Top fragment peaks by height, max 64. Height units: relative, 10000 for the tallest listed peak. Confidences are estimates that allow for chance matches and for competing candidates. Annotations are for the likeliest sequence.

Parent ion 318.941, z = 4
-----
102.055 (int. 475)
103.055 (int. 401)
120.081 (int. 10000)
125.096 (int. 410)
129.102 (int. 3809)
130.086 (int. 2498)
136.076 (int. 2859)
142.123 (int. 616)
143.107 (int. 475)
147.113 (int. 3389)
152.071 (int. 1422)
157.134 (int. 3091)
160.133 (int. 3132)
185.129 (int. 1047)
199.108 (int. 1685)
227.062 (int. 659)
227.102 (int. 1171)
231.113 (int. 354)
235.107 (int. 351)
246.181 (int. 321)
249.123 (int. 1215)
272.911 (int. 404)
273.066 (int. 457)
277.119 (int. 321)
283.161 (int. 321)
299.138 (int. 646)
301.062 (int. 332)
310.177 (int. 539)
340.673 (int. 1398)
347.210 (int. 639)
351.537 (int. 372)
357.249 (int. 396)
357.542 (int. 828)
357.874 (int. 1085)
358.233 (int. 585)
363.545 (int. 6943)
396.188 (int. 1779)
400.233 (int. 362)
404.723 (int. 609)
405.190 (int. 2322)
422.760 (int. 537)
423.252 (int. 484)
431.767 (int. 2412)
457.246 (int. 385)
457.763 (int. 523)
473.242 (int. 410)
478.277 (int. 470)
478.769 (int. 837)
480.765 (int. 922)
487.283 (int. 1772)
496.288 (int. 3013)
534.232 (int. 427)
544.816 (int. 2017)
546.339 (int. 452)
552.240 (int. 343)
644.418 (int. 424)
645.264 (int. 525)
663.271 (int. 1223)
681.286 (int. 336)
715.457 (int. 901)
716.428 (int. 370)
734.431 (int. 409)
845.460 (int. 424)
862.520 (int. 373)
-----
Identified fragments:
* 147.113 = y1
* 246.181 = y2
* 644.418 = y5
* 715.457 = y6
* 358.233 = y6 2+
* 862.520 = y7
* 431.767 = y7 2+
* 496.288 = y8 2+
* 544.816 = y9 2+
* 363.545 = y9 3+
* 272.911 = y9 4+
* 185.129 = b2
* 129.102 = y1-H2O
* 130.086 = y1-NH3
* 423.252 = y7-NH3 2+
* 487.283 = y8-H2O 2+
* 157.134 = a2
* 199.108 = internal-PE-CO
* 227.102 = internal-PE
* 249.123 = internal-EF-CO
* 277.119 = internal-EF
* 347.210 = internal-FAK
* 102.055 = imm. E
* 120.081 = imm. F
Potential peptides:
- LAPEFAKRNVK, firm, 99%
Calculated monoisotopic mass: 1271.7350 Da; Share of listed intensity explained: 61%; Organism: Homo sapiens; Observed mass: 1271.735 Da; Residues the ladder does not order: L1-A2, K7-N9

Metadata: In terms of species, the sample is from Homo sapiens. Protein cleavage by trypsin. For these spectra the fragmentation method was HCD.